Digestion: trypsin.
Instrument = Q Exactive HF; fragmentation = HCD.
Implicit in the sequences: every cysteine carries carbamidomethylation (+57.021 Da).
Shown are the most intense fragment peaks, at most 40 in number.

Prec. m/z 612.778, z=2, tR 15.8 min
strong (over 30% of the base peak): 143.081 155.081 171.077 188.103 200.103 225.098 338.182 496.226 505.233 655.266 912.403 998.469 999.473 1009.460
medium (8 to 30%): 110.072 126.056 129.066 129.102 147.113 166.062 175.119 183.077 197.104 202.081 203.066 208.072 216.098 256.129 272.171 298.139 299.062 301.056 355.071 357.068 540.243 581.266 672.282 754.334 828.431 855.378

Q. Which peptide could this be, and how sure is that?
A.
- NTPGTVDSDYR - very high, 99%

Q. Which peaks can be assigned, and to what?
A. 338.182 (y2), 1009.460 (y9), 912.403 (y8), 505.233 (y9(2+)), 188.103 (a2), 155.081 (int. PG), 496.226 (y9-18(2+)), 655.266 (y5), 754.334 (y6), 855.378 (y7), 216.098 (b2), 175.119 (y1), 540.243 (y4), 256.129 (int. TPG), 203.066 (int. DS)

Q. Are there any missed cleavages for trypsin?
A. None present.